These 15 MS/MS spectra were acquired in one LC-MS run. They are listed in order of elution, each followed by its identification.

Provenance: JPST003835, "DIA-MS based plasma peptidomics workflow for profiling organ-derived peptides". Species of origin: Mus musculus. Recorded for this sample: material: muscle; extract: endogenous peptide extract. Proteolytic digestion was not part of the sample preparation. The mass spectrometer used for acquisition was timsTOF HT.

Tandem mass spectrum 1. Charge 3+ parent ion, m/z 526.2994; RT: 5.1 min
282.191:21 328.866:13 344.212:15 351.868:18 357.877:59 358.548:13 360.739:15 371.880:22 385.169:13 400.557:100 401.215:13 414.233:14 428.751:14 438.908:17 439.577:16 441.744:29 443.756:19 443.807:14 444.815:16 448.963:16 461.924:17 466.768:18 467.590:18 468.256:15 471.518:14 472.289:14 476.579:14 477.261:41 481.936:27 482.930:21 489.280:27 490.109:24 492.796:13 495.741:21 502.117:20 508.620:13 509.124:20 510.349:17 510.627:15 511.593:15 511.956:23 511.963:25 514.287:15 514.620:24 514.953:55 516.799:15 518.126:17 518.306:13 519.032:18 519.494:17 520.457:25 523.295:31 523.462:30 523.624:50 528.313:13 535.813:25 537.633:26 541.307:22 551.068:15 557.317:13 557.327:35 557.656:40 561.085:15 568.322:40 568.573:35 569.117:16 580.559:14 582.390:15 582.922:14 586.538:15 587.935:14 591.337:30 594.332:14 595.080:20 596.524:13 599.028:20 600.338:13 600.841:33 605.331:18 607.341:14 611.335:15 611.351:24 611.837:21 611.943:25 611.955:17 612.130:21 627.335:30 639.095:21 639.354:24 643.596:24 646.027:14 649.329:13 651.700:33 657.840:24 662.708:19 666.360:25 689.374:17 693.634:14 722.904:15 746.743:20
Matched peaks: 414.233 -> b4, 468.256 -> b10-H2O²⁺, 477.261 -> b10²⁺, 518.306 -> y10²⁺, 541.307 -> b11²⁺, 639.354 -> b7
What it could be:
1) LKGDAGPKGEKGHIGL: 90%
Modifications: none | Cleavages seen: 5 of 15 | Protein match: Collagen type V alpha 3 chain (Col5a3, Q9JLI2)

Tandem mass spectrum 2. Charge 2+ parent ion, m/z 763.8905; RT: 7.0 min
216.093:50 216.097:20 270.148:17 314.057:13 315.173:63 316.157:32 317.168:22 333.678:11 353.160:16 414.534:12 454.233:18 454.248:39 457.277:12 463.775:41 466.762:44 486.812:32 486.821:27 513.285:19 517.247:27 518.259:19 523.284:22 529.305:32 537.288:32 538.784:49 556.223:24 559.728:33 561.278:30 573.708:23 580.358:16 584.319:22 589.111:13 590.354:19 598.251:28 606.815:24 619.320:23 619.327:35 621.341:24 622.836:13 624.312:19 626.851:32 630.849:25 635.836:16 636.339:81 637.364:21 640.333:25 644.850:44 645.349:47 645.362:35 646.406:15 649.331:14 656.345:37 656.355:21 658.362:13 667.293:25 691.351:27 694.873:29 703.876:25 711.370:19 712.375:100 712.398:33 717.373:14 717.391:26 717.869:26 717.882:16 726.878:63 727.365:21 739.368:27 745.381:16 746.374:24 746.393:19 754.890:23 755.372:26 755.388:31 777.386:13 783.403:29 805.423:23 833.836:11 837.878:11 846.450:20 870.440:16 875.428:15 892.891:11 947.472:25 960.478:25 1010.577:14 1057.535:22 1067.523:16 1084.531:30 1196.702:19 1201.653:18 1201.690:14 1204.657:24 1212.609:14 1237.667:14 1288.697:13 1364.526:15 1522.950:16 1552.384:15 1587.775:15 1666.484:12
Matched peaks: 216.097 -> b2, 454.233 -> y4, 457.277 -> int(SQLK), 537.288 -> b10²⁺, 606.815 -> y11²⁺, 635.836 -> b12-H2O²⁺, 636.339 -> b12-NH3²⁺, 640.333 -> b6-H2O, 644.850 -> b12²⁺, 645.349 -> b12²⁺+i, 656.345 -> y12²⁺, 658.362 -> b6, 711.370 -> y13-H2O²⁺, 717.373 -> b13-H2O²⁺, 717.391 -> a7, 717.869 -> b13-NH3²⁺, 727.365 -> b7-H2O, 745.381 -> b7, 754.890 -> precursor-H2O²⁺, 755.388 -> precursor-NH3²⁺, 960.478 -> b9, 1084.531 -> y10, 1201.653 -> b11, 1212.609 -> y11, 1288.697 -> b12
What it could be:
1) SQVKSQSSQLKSYG: 99%
Modifications: none | Cleavages seen: 9 of 13 | Protein match: Svs2 protein (Semg1, Q3B802)

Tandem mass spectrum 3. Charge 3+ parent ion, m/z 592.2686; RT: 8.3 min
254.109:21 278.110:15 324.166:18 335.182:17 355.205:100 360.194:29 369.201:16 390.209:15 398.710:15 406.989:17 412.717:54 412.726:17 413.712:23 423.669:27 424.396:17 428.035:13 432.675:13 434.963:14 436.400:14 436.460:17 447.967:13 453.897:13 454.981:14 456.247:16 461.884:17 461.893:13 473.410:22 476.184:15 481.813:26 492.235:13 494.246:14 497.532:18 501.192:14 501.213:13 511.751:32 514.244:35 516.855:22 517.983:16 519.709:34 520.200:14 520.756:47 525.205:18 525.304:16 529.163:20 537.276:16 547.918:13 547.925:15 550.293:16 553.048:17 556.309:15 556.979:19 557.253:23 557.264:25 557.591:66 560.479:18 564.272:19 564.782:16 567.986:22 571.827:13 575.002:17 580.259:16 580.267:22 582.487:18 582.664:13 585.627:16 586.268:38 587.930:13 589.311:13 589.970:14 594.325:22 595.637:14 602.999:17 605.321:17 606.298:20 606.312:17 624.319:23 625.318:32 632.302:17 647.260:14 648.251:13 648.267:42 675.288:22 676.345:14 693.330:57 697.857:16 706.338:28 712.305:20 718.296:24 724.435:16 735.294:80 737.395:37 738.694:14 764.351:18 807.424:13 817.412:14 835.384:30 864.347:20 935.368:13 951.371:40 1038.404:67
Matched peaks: 335.182 -> b3-H2O, 360.194 -> b7-H2O²⁺, 369.201 -> b7²⁺, 412.717 -> b8²⁺, 423.669 -> y7-H2O²⁺, 432.675 -> y7²⁺, 476.184 -> y8²⁺, 501.192 -> y4, 501.213 -> int(ESFH), 511.751 -> b10-H2O²⁺, 519.709 -> y9²⁺, 520.756 -> b10²⁺, 537.276 -> b5, 564.272 -> b11²⁺, 586.268 -> precursor-H2O³⁺, 606.298 -> b6-H2O, 624.319 -> b6, 648.267 -> y5, 706.338 -> b13²⁺, 735.294 -> y6, 737.395 -> b7, 835.384 -> b15²⁺, 864.347 -> y7, 951.371 -> y8, 1038.404 -> y9
What it could be:
1) SKHPSSISSESFHEES: 99%
Modifications: none | Cleavages seen: 10 of 15 | Protein match: Seminal vesicle secretory protein 5 (Svs5, P30933)

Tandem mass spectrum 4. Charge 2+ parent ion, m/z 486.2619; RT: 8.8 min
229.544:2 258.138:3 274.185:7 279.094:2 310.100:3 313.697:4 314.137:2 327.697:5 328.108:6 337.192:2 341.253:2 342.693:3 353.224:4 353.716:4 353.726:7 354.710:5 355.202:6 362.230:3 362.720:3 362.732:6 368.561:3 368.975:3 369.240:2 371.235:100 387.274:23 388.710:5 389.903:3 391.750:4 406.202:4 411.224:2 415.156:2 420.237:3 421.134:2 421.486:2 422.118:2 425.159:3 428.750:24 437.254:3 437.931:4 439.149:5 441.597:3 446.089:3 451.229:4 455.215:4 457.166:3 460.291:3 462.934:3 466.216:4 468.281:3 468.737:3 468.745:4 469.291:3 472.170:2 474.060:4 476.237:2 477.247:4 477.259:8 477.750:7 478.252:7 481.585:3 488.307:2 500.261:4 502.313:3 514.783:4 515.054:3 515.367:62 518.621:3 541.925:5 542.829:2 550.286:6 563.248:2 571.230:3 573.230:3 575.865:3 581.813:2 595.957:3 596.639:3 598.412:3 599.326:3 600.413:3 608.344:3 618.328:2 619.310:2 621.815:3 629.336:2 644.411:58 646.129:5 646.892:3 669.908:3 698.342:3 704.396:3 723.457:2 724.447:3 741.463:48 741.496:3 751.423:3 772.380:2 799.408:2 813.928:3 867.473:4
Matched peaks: 274.185 -> y2, 310.100 -> b3-H2O, 341.253 -> int(KIV), 362.230 -> y6-H2O²⁺, 362.720 -> y6-NH3²⁺, 371.235 -> y6²⁺, 387.274 -> y3, 420.237 -> y7-NH3²⁺, 428.750 -> y7²⁺, 439.149 -> b4-H2O, 468.281 -> int(PEKI), 477.259 -> precursor-H2O²⁺, 477.750 -> precursor-NH3²⁺, 478.252 -> precursor-NH3²⁺+i, 515.367 -> y4, 644.411 -> y5, 698.342 -> b6, 723.457 -> y6-H2O, 724.447 -> y6-NH3, 741.463 -> y6
What it could be:
1) DDPEKIVR: 99%
Modifications: none | Cleavages seen: 6 of 7 | Protein match: Ryanodine receptor 1 (Ryr1, E9PZQ0)

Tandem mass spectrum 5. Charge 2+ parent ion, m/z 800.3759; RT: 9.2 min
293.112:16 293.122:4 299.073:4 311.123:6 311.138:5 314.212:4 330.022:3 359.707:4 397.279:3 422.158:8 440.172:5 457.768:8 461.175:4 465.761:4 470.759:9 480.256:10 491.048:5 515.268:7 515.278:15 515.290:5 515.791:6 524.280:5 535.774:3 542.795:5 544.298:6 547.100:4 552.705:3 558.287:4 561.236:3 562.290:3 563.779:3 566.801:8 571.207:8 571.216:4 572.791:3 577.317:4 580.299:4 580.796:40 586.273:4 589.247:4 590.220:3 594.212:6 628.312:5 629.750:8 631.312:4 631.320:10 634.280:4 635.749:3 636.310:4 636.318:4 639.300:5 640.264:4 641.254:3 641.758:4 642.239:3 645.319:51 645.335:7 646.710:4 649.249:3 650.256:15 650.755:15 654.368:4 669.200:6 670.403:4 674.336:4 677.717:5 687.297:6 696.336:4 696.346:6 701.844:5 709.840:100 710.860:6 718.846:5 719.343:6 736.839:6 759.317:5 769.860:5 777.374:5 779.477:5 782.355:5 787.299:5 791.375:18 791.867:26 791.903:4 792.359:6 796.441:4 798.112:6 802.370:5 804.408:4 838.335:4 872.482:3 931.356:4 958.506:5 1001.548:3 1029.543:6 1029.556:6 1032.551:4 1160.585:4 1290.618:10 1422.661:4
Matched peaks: 293.112 -> y2-H2O, 311.123 -> y2, 422.158 -> y3-H2O, 440.172 -> y3, 515.278 -> b12²⁺, 571.207 -> y4, 580.796 -> b13²⁺, 636.310 -> b14-H2O²⁺, 642.239 -> y5, 645.319 -> b14²⁺, 670.403 -> b7, 709.840 -> b15²⁺, 791.375 -> precursor-H2O²⁺, 791.867 -> precursor-NH3²⁺, 796.441 -> b9-H2O, 958.506 -> b11, 1001.548 -> a12, 1029.543 -> b12, 1160.585 -> b13
What it could be:
1) KIRAGGSGSGSAMEEY: 90%
Modifications: none | Cleavages seen: 6 of 15 | Protein match: Seminal vesicle secretory protein 5 (Svs5, P30933)

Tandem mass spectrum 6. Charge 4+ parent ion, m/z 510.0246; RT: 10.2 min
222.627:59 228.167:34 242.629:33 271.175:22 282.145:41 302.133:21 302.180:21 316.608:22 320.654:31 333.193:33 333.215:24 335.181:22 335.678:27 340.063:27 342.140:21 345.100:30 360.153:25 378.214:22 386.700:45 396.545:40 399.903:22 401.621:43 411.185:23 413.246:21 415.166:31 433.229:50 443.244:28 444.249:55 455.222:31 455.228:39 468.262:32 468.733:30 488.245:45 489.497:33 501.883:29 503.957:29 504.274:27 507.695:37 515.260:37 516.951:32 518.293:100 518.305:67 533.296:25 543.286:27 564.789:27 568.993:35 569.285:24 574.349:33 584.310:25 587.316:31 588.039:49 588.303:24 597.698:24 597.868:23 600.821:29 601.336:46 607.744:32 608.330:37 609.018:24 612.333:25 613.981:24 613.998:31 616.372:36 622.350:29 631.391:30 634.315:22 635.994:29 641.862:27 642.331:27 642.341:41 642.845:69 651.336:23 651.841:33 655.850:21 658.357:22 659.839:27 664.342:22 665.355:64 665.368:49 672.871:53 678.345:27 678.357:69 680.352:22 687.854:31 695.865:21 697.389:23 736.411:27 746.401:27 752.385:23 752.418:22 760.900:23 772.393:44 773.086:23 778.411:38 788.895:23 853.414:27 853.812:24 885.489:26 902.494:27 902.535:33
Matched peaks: 222.627 -> y4-NH3²⁺, 333.215 -> y3, 360.153 -> int(SSGQ), 386.700 -> b8²⁺, 413.246 -> b4, 443.244 -> b9²⁺, 444.249 -> y4-NH3, 518.293 -> y5, 587.316 -> b6, 642.341 -> b14-H2O²⁺, 651.336 -> b14²⁺, 651.841 -> b14²⁺+i, 665.368 -> y6, 678.345 -> b15-NH3²⁺, 697.389 -> y14²⁺, 736.411 -> y7, 760.900 -> y16-NH3²⁺, 772.393 -> b8, 788.895 -> b17²⁺, 885.489 -> b9
What it could be:
1) GQVKSSGQLKSGGSAFGQVKS: 99%
Modifications: none | Cleavages seen: 10 of 20

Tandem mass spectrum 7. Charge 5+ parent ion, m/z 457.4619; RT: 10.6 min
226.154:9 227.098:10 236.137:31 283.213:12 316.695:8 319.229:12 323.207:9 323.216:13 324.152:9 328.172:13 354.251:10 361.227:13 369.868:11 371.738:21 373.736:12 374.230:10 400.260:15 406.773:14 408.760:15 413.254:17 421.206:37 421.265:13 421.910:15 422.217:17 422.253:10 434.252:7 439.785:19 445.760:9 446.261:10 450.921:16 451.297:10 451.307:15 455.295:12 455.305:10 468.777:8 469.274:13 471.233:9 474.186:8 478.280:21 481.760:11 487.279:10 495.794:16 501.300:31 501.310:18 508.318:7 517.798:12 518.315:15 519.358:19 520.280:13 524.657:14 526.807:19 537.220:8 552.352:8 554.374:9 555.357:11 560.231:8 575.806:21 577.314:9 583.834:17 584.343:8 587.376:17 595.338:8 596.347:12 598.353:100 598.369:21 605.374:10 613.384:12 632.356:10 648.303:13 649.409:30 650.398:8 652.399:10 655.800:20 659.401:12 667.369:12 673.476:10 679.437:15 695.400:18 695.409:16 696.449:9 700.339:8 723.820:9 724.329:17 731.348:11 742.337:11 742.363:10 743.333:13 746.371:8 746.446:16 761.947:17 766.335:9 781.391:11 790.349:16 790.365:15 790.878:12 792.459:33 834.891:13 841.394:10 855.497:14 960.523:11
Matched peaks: 501.300 -> y4, 520.280 -> b5, 598.353 -> y5, 695.409 -> y6, 746.371 -> b7, 792.459 -> y7
What it could be:
1) VPEPPPEPPKKTPPPPPPKKE: 90%
Modifications: none | Cleavages seen: 6 of 20 | Protein match: Ryanodine receptor 1 (Ryr1, E9PZQ0)

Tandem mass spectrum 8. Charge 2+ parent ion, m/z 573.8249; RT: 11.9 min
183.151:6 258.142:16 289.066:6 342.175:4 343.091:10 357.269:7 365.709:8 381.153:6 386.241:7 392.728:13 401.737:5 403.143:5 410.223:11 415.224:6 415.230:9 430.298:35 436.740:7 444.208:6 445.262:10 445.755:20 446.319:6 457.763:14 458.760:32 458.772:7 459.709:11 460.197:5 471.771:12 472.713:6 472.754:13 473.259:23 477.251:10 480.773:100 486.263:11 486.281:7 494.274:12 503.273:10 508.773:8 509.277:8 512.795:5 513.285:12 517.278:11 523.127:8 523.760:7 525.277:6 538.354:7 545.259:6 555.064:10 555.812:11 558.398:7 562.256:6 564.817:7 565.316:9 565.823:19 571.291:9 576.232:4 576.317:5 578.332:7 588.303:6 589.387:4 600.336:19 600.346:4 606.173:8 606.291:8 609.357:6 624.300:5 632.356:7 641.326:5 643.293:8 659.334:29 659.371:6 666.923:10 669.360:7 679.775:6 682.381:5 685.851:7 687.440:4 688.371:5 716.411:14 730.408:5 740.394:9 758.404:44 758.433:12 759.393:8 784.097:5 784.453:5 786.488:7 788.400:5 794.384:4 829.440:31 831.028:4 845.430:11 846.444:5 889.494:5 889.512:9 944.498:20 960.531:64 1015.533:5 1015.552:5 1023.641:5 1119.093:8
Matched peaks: 258.142 -> b3, 392.728 -> y7-H2O²⁺, 401.737 -> y7²⁺, 403.143 -> int(ASDE), 430.298 -> y4, 436.740 -> y8-NH3²⁺, 445.262 -> y8²⁺, 460.197 -> b5, 471.771 -> y9-H2O²⁺, 472.754 -> b9²⁺, 480.773 -> y9²⁺, 558.398 -> y5, 564.817 -> precursor-H2O²⁺, 565.316 -> precursor-NH3²⁺, 687.440 -> y6, 784.453 -> y7-H2O, 845.430 -> b8, 889.494 -> y8, 944.498 -> b9, 960.531 -> y9, 1015.533 -> b10
What it could be:
1) SVASDEKKVAL: 99%
Modifications: none | Cleavages seen: 9 of 10 | Protein match: Synemin (Synm, Q70IV5)

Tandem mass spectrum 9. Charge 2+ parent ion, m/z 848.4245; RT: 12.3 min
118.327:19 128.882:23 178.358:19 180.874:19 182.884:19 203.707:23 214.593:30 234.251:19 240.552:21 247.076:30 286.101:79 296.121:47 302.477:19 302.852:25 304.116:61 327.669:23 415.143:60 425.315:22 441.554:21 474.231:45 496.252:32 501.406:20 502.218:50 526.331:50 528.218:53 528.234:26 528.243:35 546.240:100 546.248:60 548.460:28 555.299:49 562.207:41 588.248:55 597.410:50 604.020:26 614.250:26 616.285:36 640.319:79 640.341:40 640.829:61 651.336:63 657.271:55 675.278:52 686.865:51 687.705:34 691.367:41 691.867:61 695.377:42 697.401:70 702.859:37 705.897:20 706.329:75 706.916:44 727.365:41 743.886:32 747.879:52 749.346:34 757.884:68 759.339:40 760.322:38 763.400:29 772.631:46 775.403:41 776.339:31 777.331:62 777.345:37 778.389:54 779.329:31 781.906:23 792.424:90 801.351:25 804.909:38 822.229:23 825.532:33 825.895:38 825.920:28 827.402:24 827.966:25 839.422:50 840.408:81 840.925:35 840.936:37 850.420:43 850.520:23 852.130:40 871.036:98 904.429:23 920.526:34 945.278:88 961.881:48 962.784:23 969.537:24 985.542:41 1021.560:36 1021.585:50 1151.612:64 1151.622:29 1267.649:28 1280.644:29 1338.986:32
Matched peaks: 286.101 -> b3-H2O, 296.121 -> y2, 304.116 -> b3, 528.234 -> b5-H2O, 528.243 -> b10-NH3²⁺, 546.240 -> b5, 640.341 -> y11²⁺, 651.336 -> b12²⁺, 657.271 -> b6-H2O, 675.278 -> b6, 691.867 -> b13-H2O²⁺, 695.377 -> y6, 757.884 -> b14²⁺, 775.403 -> y7-NH3, 776.339 -> b7, 792.424 -> y7, 804.909 -> y14²⁺, 839.422 -> precursor-H2O²⁺, 904.429 -> b8, 920.526 -> y8, 1021.560 -> y9
What it could be:
1) SSEIEETKPAKTVNY: 99%
Modifications: none | Cleavages seen: 11 of 14 | Protein match: NADH dehydrogenase [ubiquinone] 1 alpha subcomplex subunit 9, mitochondrial (Ndufa9, Q9DC69)

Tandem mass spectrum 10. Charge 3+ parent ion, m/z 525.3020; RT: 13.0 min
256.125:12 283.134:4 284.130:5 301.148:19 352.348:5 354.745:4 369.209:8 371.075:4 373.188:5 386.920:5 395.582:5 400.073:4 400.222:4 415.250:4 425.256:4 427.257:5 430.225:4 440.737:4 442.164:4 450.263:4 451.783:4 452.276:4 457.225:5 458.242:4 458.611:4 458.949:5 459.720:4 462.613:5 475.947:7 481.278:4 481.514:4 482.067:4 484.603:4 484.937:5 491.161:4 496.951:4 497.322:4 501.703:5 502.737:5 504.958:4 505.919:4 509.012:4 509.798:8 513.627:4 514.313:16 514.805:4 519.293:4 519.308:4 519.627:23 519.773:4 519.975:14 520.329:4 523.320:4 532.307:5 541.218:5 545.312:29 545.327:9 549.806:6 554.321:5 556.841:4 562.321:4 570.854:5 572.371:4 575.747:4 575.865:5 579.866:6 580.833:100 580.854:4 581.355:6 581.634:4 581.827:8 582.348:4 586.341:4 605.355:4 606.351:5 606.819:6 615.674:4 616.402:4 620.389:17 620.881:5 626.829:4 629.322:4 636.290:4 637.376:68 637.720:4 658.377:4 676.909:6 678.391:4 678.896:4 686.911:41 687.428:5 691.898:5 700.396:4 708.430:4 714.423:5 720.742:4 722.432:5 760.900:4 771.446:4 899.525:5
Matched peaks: 301.148 -> b3, 430.225 -> int(AAMR), 509.798 -> y9²⁺, 519.293 -> precursor-H2O³⁺, 519.627 -> precursor-NH3³⁺, 532.307 -> y5, 545.312 -> y10²⁺, 580.833 -> y11²⁺, 637.376 -> y12²⁺, 678.391 -> y13-NH3²⁺, 678.896 -> y13-NH3²⁺+i, 686.911 -> y13²⁺, 714.423 -> y7-NH3
What it could be:
1) SNVLAAMRKAAAKKD: 90%
Modifications: none | Cleavages seen: 6 of 14 | Protein match: Large ribosomal subunit protein eL36 (Rpl36, P47964)

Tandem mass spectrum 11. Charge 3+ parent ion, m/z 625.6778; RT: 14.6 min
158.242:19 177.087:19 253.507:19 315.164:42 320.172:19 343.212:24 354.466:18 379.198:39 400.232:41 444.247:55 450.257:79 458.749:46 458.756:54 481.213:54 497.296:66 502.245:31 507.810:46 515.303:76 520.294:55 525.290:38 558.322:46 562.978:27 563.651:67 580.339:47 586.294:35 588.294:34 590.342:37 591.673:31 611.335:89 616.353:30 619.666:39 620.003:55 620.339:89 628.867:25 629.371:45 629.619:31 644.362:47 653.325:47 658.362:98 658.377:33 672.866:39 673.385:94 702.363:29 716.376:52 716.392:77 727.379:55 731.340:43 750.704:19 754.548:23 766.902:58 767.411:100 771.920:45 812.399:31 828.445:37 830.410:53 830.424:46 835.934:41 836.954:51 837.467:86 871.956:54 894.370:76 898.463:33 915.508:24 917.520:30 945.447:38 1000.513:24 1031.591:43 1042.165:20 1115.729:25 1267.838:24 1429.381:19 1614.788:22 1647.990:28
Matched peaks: 315.164 -> int(GLGS), 343.212 -> b3, 580.339 -> y12²⁺, 619.666 -> precursor-H2O³⁺, 620.003 -> precursor-NH3³⁺, 620.339 -> precursor-NH3³⁺+i, 644.362 -> y14²⁺, 658.362 -> y6-NH3, 672.866 -> y15²⁺, 716.376 -> b8, 716.392 -> y16²⁺, 766.902 -> y17²⁺, 812.399 -> b10-H2O, 830.410 -> b10, 915.508 -> y9-NH3, 1000.513 -> b12
What it could be:
1) VSRTSGGAGGLGSLRSSRLG: 90%
Modifications: none | Cleavages seen: 7 of 19 | Protein match: Desmin (Des, P31001)

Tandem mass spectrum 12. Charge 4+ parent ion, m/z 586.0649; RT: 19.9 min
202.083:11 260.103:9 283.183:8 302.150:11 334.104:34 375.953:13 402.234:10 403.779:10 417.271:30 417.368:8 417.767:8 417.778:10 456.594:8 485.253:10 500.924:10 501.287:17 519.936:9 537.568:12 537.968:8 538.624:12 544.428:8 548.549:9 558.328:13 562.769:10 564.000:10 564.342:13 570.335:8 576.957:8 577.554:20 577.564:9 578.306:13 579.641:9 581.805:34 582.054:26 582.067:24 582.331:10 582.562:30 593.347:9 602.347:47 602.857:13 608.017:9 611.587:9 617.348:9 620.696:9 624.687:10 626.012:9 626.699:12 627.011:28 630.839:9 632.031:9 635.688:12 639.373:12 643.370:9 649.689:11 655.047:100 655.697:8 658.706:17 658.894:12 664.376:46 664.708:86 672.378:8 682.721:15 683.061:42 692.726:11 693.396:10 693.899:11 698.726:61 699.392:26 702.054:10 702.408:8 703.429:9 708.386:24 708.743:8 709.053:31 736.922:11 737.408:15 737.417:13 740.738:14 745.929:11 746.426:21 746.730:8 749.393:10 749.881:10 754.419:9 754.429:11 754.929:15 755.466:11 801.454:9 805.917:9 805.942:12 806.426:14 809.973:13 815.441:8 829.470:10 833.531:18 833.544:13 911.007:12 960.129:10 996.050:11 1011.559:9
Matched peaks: 202.083 -> y2-H2O, 334.104 -> y3-NH3, 417.271 -> b7²⁺, 564.000 -> b16³⁺, 581.805 -> precursor-NH3⁴⁺, 582.054 -> precursor-NH3⁴⁺+i, 593.347 -> b11-H2O²⁺, 602.347 -> b11²⁺, 658.894 -> b12²⁺, 664.376 -> b19³⁺, 664.708 -> b19³⁺+i, 693.396 -> b13-H2O²⁺, 693.899 -> b13-NH3²⁺, 702.408 -> b13²⁺, 736.922 -> b14-H2O²⁺, 737.408 -> b14-NH3²⁺, 745.929 -> b14²⁺, 801.454 -> b15-NH3²⁺, 809.973 -> b15²⁺, 833.531 -> b7, 911.007 -> b17²⁺, 996.050 -> b19²⁺
What it could be:
1) KVLKQVHPDTGISSKAMGIMNS: 90%
Modifications: none | Cleavages seen: 9 of 21

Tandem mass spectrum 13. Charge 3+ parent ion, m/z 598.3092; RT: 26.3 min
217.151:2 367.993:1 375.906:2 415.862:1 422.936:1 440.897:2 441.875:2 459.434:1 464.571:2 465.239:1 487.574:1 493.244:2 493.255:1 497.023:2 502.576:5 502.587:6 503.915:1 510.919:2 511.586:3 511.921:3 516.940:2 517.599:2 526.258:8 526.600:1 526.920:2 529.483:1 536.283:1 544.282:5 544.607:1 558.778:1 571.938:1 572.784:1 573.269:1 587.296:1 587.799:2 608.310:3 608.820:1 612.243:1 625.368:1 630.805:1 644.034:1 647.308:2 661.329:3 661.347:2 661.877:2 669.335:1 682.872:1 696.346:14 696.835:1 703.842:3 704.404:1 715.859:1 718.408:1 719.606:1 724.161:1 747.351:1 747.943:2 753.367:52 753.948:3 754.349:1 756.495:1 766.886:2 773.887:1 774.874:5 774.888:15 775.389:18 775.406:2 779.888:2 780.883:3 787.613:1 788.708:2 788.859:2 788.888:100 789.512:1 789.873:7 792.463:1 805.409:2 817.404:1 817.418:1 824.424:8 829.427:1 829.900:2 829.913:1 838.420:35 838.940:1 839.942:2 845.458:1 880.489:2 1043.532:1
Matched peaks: 217.151 -> y2, 558.778 -> b9²⁺, 587.296 -> b10²⁺, 587.799 -> b10²⁺+i, 696.346 -> b12²⁺, 747.351 -> b6, 753.367 -> b13²⁺, 773.887 -> y14²⁺, 779.888 -> b14-H2O²⁺, 788.888 -> b14²⁺, 829.427 -> b15-H2O²⁺, 829.900 -> b15-NH3²⁺, 838.420 -> b15²⁺
What it could be:
1) VFDRDNNRVGFANAVV: 99%
Modifications: none | Cleavages seen: 8 of 15 | Protein match: Cathepsin D (Ctsd, P18242)

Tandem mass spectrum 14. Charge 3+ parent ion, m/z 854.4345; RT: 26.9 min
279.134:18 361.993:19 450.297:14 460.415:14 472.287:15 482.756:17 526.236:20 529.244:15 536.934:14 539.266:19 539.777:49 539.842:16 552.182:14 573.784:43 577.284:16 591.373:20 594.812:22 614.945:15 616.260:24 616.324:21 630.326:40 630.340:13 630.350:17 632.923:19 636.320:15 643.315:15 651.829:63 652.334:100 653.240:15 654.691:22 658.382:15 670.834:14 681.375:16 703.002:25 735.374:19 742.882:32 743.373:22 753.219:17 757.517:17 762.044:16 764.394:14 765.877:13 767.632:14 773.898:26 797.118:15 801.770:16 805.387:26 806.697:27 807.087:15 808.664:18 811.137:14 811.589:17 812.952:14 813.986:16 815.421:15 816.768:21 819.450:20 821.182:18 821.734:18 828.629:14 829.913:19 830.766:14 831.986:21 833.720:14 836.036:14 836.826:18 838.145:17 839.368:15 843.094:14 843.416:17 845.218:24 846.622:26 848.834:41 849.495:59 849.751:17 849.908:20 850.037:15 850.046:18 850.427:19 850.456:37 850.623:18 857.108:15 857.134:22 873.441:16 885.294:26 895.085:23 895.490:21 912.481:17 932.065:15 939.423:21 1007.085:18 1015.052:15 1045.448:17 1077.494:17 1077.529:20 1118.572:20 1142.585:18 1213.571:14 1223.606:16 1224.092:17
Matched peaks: 279.134 -> y2, 539.266 -> y9²⁺, 573.784 -> b10²⁺, 630.326 -> b11²⁺, 643.315 -> y11-NH3²⁺, 651.829 -> y11²⁺, 652.334 -> b6, 742.882 -> b13²⁺, 1077.529 -> y9, 1223.606 -> b21²⁺
What it could be:
1) AQQNLPHQTQIPQPQTTGKWYP: 90%
Modifications: none | Cleavages seen: 6 of 21 | Protein match: Epsilon-sarcoglycan (Sgce, O70258)

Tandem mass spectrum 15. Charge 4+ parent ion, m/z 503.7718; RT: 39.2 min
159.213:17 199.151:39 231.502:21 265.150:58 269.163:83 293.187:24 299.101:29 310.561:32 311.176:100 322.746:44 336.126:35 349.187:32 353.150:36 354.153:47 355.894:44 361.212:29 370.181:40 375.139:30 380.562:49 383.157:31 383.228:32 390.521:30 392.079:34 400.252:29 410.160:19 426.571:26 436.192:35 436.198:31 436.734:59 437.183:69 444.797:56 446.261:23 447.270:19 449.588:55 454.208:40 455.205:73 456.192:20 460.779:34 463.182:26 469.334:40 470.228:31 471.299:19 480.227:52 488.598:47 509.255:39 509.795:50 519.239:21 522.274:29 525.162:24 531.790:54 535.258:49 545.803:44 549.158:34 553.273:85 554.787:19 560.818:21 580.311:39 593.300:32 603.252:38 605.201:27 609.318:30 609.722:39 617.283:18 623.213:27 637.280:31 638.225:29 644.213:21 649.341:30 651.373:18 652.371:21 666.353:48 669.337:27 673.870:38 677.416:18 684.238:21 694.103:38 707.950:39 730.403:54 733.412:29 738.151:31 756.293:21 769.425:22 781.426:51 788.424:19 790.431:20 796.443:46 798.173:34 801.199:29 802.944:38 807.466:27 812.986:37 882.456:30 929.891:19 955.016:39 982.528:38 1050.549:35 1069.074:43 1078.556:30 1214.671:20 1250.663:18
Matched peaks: 269.163 -> y2, 336.126 -> b3-NH3, 353.150 -> b3, 436.192 -> b4-H2O, 437.183 -> b4-NH3, 447.270 -> y4-H2O, 454.208 -> b4, 535.258 -> b5-H2O, 553.273 -> b5, 560.818 -> y9²⁺, 649.341 -> b6-NH3, 651.373 -> y5, 666.353 -> b6, 673.870 -> y11²⁺, 730.403 -> y12²⁺, 790.431 -> y6-NH3, 807.466 -> y6
What it could be:
1) TNHTVLPEALERWPVHL: 99%
Modifications: none | Cleavages seen: 8 of 16